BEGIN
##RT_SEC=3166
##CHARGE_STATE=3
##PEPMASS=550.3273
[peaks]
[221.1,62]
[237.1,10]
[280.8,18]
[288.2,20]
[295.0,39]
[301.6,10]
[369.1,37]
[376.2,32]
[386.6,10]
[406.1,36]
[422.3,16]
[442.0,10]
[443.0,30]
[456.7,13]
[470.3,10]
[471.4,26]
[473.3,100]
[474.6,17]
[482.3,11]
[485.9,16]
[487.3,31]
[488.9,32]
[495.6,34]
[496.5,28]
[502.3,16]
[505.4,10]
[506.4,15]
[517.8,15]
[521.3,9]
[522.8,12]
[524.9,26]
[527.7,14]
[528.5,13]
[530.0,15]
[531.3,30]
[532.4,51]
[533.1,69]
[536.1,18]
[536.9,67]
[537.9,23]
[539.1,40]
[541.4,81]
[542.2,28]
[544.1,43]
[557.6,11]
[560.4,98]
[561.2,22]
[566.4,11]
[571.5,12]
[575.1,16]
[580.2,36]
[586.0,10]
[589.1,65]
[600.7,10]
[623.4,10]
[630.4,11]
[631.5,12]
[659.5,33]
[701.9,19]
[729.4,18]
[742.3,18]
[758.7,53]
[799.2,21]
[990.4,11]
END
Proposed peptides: {"IK(+229.16)EENFVSPK(+229.16)": 0.99}
PTMs: a TMT 6/10/11-plex tag on K2 and a TMT 6/10/11-plex tag on K10
Chemical formula: C70[13C]8H127N15[15N]2O21
Calculated monoisotopic mass: 1647.9602 Da
Error: -0.0 ppm
Share of listed intensity explained: 27%
From protein: Insulin-like growth factor 2 mRNA-binding protein 3 (IGF2BP3, O00425)
Location: 474-483
Protein's organism: Homo sapiens
Neutral mass: 1647.960 Da
Residues whose order the peaks leave open: I1-K2
Assigned peaks:
y2	473.3
y3	560.4
b8^2+	589.1
b6^2+	495.6
y4	659.5
y1	376.2
b2	471.4
y3 iso1	561.2
y3^2+	280.8
b4	729.4
b5^2+	422.3

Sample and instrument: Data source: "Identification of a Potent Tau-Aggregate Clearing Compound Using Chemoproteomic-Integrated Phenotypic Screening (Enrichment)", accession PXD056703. The sample originates from Homo sapiens. Live SH-SY5Y cells treated with probe (5 µM) ± competitor (25 µM) 30 min; lysis, CuAAC click to biotin-azide, MeOH/CHCl3 precipitation, reduction/alkylation, streptavidin enrichment, on-bead trypsin digestion, TMT labelling, fractionation; Orbitrap Fusion Lumos. The digesting enzyme was trypsin. Note that the data were acquired on Orbitrap Fusion Lumos with CID fragmentation. Low-resolution MS/MS; allow 0.5 m/z on fragment masses.